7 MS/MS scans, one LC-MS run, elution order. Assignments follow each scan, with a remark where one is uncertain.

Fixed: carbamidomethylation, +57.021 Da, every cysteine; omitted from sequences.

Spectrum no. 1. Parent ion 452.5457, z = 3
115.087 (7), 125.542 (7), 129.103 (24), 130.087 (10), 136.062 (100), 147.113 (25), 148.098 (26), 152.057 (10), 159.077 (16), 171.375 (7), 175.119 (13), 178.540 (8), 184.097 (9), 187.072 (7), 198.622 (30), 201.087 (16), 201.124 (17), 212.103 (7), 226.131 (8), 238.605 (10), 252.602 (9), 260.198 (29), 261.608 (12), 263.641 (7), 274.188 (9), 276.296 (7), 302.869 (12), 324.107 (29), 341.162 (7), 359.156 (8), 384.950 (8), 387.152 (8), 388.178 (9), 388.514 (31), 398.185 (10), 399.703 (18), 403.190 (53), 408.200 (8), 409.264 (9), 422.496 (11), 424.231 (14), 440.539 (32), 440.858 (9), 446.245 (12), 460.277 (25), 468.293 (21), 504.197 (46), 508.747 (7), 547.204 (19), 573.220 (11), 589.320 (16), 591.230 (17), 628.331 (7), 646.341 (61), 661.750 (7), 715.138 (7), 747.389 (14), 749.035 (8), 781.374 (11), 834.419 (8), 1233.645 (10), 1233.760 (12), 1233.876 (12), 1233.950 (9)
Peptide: RS[+79.9663]PTSTGEAELK - secure, 99%
Precursor error: +1.7 ppm; From protein: MAP/microtubule affinity-regulating kinase 4 (MARK4, Q96L34); Protein's organism: Homo sapiens
Matched peaks:
  147.11 y1 +K
  260.20 y2 +L
  460.28 y4 +AE
  589.32 y5 +E
  646.34 y6 +G
  747.39 y7 +T
  834.42 y8 +S
  324.11 b2 +RS[+79.9663]
  261.61 b4++ +PT
  129.10 y1-H2O
  130.09 y1-NH3
  628.33 y6-H2O
  226.13 b2-H3PO4
  424.23 b4-H3PO4
  504.20 b4-H2O
  252.60 b4-H2O++
  591.23 b5-H2O
  359.16 internal TGEA
  387.15 internal GEAE

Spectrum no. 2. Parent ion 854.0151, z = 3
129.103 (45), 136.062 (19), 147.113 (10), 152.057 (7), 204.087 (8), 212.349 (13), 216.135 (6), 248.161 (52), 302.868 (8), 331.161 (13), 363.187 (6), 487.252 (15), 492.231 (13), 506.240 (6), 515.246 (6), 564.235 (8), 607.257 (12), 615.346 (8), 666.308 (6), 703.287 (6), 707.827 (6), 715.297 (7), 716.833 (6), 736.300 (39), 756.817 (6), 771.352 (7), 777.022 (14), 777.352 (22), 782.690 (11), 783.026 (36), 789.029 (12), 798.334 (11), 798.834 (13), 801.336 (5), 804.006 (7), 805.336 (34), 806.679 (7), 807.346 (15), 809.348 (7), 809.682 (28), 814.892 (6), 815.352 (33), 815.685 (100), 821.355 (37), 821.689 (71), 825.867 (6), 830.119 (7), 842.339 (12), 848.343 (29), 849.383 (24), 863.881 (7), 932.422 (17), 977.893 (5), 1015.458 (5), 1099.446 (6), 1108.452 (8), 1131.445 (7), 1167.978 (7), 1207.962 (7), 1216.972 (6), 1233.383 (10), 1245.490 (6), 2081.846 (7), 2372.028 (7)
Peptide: KSDGVKES[+79.9663]SESTNTT[+79.9663]IEDEDTK - uncertain, 45%; alternatively KSDGVKESS[+79.9663]ESTNTT[+79.9663]IEDEDTK - uncertain, 40%; alternatively KSDGVKES[+79.9663]SESTNT[+79.9663]TIEDEDTK - outside chance, 5%; alternatively KSDGVKESS[+79.9663]ESTNT[+79.9663]TIEDEDTK - outside chance, 5%
Localization is not certain.
From protein: Calcium/calmodulin-dependent protein kinase type II subunit alpha (CAMK2A, Q9UQM7); Protein's organism: Homo sapiens
Matched peaks (first sequence):
  147.11 y1 +K
  248.16 y2 +T
  363.19 y3 +D
  492.23 y4 +E
  607.26 y5 +D
  736.30 y6 +E
  849.38 y7 +I
  1131.45 y9 +TT[+79.9663]
  1245.49 y10 +N
  216.14 b2 +KS
  331.16 b3 +D
  487.25 b5 +GV
  615.35 b6 +K
  564.24 b10++
  715.30 b13++ +STN
  129.10 y1-H2O
  932.42 y8-H3PO4
  1207.96 y21-NH3++
  515.25 b10-H3PO4++
  666.31 b13-H3PO4++
  716.83 b14-H3PO4++
  756.82 b14-H2O++
  807.35 b15-H3PO4++
  863.88 b16-H3PO4++
  821.36 prec-H3PO4+++
  848.34 prec-NH3+++
  821.69 prec-H3PO4+++ isotope

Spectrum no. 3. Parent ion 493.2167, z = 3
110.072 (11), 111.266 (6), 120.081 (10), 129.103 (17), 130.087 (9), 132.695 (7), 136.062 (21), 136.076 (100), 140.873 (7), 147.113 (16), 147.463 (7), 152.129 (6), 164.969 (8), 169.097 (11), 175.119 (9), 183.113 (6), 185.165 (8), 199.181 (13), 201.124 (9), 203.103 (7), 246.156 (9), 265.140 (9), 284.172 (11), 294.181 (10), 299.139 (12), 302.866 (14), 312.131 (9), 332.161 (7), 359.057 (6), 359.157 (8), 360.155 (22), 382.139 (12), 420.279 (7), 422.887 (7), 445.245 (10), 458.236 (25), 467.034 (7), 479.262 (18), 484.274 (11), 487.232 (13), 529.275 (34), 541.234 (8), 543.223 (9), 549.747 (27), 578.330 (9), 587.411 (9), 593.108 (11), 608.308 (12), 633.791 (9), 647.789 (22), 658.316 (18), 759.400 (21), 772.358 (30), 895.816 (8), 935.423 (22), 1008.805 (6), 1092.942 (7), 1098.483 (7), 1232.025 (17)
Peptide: IS[+79.9663]VYYNEASSHK - secure, 99%
Precursor error: -0.2 ppm; From protein: Tubulin beta-3 chain (TUBB3, Q13509); Protein's organism: Homo sapiens
Matched peaks:
  147.11 y1 +K
  284.17 y2 +H
  458.24 y4 +SS
  529.28 y5 +A
  265.14 y5++
  658.32 y6 +E
  772.36 y7 +N
  935.42 y8 +Y
  1098.48 y9 +Y
  549.75 y9++
  543.22 b4
  129.10 y1-H2O
  130.09 y1-NH3
  541.23 y9-NH3++
  633.79 y11-H3PO4++
  183.11 b2-H3PO4
  445.25 b4-H3PO4
  608.31 b5-H3PO4
  312.13 internal SSH
  110.07 imm. H
  136.08 imm. Y

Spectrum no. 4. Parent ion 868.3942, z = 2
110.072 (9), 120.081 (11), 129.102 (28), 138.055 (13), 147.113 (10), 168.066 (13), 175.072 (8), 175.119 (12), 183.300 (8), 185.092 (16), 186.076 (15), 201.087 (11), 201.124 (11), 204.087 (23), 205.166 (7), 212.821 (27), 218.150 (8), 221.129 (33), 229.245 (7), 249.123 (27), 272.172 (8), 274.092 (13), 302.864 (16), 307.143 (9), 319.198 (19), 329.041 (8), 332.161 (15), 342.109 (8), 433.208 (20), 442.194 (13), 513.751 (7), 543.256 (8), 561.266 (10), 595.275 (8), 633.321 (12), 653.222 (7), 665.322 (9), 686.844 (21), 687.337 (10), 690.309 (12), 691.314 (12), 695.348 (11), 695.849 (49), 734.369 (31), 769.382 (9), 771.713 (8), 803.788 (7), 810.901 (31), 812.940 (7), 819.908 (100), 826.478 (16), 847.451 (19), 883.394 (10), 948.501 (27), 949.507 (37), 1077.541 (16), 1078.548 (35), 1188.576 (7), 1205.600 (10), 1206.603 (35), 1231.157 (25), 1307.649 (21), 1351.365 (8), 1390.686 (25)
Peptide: TFT[+79.9663]TQETITNAETAK - favoured, 70%; alternatively TFTT[+79.9663]QETITNAETAK - outside chance, 25%
Localization is not certain.
From protein: Glucose-6-phosphate isomerase (GPI, P06744); Protein's organism: Homo sapiens
Matched peaks (first sequence):
  147.11 y1 +K
  218.15 y2 +A
  319.20 y3 +T
  633.32 y6 +NAE
  734.37 y7 +T
  847.45 y8 +I
  948.50 y9 +T
  1077.54 y10 +E
  1205.60 y11 +Q
  249.12 b2 +TF
  129.10 y1-H2O
  201.12 y2-NH3
  1188.58 y11-NH3
  695.35 y13-H3PO4++
  332.16 b3-H3PO4
  433.21 b4-H3PO4
  561.27 b5-H3PO4
  690.31 b6-H3PO4
  221.13 a2
  120.08 imm. F

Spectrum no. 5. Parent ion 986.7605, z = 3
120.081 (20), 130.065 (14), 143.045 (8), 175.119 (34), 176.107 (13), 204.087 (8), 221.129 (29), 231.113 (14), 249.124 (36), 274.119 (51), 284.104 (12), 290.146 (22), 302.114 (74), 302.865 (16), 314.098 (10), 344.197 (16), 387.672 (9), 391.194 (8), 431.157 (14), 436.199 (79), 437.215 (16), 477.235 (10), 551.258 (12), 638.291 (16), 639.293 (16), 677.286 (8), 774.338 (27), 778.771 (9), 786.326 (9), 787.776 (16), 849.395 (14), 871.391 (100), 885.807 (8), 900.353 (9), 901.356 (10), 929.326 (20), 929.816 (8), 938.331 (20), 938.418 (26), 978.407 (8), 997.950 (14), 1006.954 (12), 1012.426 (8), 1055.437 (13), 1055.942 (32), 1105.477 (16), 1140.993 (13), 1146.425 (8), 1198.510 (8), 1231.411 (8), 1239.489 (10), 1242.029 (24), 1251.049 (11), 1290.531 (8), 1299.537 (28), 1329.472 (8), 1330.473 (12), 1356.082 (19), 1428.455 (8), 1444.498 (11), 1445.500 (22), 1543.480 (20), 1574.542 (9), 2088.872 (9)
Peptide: FTIDSDAVSASSPEKES[+79.9663]QQPPGGGDTDR - uncertain, 60%; alternatively FTIDSDAVSASS[+79.9663]PEKESQQPPGGGDTDR - outside chance, 20%; alternatively FTIDSDAVSAS[+79.9663]SPEKESQQPPGGGDTDR - outside chance, 5%
Localization is not certain.
From protein: Rho guanine nucleotide exchange factor TIAM1 (TIAM1, Q13009); Protein's organism: Homo sapiens
Matched peaks (first sequence):
  175.12 y1 +R
  290.15 y2 +D
  391.19 y3 +T
  677.29 y7
  774.34 y8 +P
  387.67 y8++
  871.39 y9 +P
  436.20 y9++
  1055.44 y20++
  249.12 b2 +FT
  477.24 b4 +ID
  849.40 b8
  1198.51 b23++
  1290.53 y25-NH3++
  231.11 b2-H2O
  344.20 b3-H2O
  221.13 a2
  120.08 imm. F
  1055.94 y20++ isotope

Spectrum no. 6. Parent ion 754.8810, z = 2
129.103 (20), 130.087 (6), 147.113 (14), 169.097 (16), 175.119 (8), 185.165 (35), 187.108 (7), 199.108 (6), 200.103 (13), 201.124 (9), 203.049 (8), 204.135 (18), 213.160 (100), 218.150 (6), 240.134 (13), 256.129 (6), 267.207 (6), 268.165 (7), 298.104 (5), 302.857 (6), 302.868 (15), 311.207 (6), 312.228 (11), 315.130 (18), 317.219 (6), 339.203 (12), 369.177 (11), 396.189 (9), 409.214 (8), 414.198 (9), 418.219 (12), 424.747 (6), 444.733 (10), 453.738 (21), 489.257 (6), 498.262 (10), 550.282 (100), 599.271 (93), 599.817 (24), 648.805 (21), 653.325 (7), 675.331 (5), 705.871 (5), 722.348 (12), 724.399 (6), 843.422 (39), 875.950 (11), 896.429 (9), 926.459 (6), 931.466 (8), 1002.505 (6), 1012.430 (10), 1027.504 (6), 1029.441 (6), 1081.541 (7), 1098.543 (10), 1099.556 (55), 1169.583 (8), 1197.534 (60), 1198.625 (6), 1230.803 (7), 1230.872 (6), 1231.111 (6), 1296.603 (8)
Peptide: LVVPAS[+79.9663]QCGSLIGK - uncertain, 50%; alternatively LVVPASQCGS[+79.9663]LIGK - uncertain, 45%
Localization is not certain.
Matched peaks (first sequence):
  147.11 y1 +K
  204.14 y2 +G
  317.22 y3 +I
  1029.44 y9
  1197.53 y11 +PA
  599.27 y11++
  1296.60 y12 +V
  648.81 y12++
  213.16 b2 +LV
  312.23 b3 +V
  129.10 y1-H2O
  130.09 y1-NH3
  187.11 y2-NH3
  931.47 y9-H3PO4
  1002.51 y10-H3PO4
  1099.56 y11-H3PO4
  550.28 y11-H3PO4++
  1198.63 y12-H3PO4
  599.82 y12-H3PO4++
  185.17 a2
  169.10 internal PA
  201.12 internal SL
  268.17 internal VPA

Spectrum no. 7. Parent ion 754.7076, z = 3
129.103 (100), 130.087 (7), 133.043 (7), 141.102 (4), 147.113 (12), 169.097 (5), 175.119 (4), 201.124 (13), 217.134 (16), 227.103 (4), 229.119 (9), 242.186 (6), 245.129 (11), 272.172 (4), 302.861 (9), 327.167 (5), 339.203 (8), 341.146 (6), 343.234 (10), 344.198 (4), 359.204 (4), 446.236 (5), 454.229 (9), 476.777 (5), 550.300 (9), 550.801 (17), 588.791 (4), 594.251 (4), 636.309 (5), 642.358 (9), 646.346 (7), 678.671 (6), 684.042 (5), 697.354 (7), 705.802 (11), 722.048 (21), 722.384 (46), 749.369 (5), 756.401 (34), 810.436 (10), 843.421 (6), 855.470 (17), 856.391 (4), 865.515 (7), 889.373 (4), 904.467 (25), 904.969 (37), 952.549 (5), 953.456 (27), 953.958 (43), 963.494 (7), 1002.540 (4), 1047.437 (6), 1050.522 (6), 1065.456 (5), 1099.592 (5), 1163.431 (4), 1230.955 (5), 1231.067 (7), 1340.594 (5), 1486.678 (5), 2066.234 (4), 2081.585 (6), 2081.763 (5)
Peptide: DLKPENILCESPEKVS[+79.9663]PVK - probable, 90%
Precursor error: -0.2 ppm; From protein: MAP kinase-interacting serine/threonine-protein kinase 1 (MKNK1, Q9BUB5); Protein's organism: Homo sapiens
Matched peaks:
  147.11 y1 +K
  343.23 y3 +PV
  963.49 y8
  1050.52 y9 +S
  953.46 y16++
  678.67 y17+++ +K
  229.12 b2 +DL
  697.35 b6
  810.44 b7 +I
  129.10 y1-H2O
  130.09 y1-NH3
  865.52 y8-H3PO4
  952.55 y9-H3PO4
  476.78 y9-H3PO4++
  904.47 y16-H3PO4++
  339.20 b3-H2O
  201.12 a2
  722.05 prec-H3PO4+++
  341.15 internal PEN
  454.23 internal PENI
  133.04 imm. C(cam)
  722.38 prec-H3PO4+++ isotope
  904.97 y16-H3PO4++ isotope
  953.96 y16++ isotope

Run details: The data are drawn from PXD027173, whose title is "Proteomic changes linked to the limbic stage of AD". Species sampled: Homo sapiens. Recorded for this sample: material: brain tissue, entorhinal cortex; clinical group: Alzheimer's disease (Braak stage III-IV); extract: Fe(III)-IMAC phosphopeptide enrichment. Digestion of the proteins employed trypsin. Acquisition: HCD on Q Exactive HF.